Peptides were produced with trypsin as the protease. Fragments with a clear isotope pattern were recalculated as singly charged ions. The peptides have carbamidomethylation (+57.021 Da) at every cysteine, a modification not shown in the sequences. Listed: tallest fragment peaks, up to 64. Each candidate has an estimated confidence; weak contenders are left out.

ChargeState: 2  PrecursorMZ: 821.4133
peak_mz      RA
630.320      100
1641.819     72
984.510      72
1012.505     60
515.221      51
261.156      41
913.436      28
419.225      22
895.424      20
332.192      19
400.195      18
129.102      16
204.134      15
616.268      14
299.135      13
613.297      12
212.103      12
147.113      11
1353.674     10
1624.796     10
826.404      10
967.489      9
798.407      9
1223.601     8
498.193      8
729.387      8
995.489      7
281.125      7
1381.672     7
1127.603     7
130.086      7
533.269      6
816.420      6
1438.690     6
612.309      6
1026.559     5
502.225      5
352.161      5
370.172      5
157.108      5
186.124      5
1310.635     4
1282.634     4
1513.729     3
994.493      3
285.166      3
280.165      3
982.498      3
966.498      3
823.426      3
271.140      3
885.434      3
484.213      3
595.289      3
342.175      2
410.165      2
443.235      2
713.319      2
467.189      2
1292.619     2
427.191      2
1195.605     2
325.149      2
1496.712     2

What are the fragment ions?
- y1 +K, 147.113
- y2 +G, 204.134
- y3 +G, 261.156
- y4 +A, 332.192
- y5 +S, 419.225
- y6 +N, 533.269
- y7 +P, 630.320
- y8 +V, 729.387
- y9 +S, 816.420
- y11 +PL, 1026.559
- y12 +T, 1127.603
- b2 +RQ, 285.166
- b3 +D, 400.195
- b4 +D, 515.221
- b5 +T, 616.268
- b6 +P, 713.319
- b7 +L, 826.404
- b8 +S, 913.436
- b9 +V, 1012.505
- b11 +PN, 1223.601
- b11^2, 612.309
- b12 +S, 1310.635
- b13 +A, 1381.672
- b14 +G, 1438.690
- y1-H2O, 129.102
- y1-NH3, 130.086
- y2-H2O, 186.124
- y7-NH3, 613.297
- y9-H2O, 798.407
- b4-NH3, 498.193
- b8-H2O, 895.424
- b9-H2O, 994.493
- b12-H2O, 1292.619
- a9, 984.510
- a11, 1195.605
- a12, 1282.634
- a13, 1353.674
- parent, 1641.819
- internal PN, 212.103
- internal PNS-H2O, 281.125
- internal PNS, 299.135
- internal PNSA, 370.172
- internal PNSAG, 427.191
- internal PNSAGG, 484.213

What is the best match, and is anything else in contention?
RQDDTPLSVPNSAGGK
Assignment confidence: high

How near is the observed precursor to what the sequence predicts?
The deviation from the calculated m/z of 821.4132 is +0.1 ppm.